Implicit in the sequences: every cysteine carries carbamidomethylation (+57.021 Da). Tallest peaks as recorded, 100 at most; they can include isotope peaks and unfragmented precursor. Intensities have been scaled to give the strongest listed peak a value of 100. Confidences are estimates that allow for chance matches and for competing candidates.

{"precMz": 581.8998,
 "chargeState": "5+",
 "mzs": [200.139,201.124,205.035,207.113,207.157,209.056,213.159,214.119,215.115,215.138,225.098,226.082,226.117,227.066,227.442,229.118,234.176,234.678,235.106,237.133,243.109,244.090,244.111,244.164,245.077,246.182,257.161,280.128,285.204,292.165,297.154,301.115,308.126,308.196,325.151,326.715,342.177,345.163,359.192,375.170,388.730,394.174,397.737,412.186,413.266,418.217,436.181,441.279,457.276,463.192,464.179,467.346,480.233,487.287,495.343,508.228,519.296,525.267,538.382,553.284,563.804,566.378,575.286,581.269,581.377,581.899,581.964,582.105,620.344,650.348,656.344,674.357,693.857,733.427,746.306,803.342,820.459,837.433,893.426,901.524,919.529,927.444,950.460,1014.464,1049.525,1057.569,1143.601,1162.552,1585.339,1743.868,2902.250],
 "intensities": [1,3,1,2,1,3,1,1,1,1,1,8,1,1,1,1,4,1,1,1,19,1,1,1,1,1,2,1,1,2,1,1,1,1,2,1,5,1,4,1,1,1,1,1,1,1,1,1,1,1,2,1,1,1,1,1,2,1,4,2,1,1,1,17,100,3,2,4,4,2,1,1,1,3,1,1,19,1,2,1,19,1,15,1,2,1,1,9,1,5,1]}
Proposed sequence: RKPIAGGGGFSDKDLEDIVGGGEYKPDK (0.90)
Modified residues: none
Chemical formula: C127H201N35O43
Precursor error: +0.3 ppm
Bonds covered: 13 of 27
Species: Homo sapiens
Measured neutral mass: 2904.463 Da
Peak annotations:
214.119	int(VGG)
243.109	int(AGGG)
244.111	int(AGGG) isotope
285.204	b2
301.115	int(GGGE)
359.192	y3
388.730	b9-H2O++
397.737	b9++
467.346	a4
487.287	y4
495.343	b4
525.267	y10++
538.382	a5
566.378	b5
581.899	parent^5
582.105	parent^5 isotope
650.348	y5
693.857	b14++
893.426	y8
950.460	y9
1049.525	y10
1143.601	b12
1743.868	b17

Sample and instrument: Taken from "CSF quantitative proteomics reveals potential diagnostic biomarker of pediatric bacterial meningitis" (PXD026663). The analysed material came from Homo sapiens. Experimental condition: material: cerebrospinal fluid. The enzyme used for digestion was trypsin. Instrument: Q Exactive. Peaks come from MaxQuant's processed lists, in which most multiply charged fragments are given as 1+.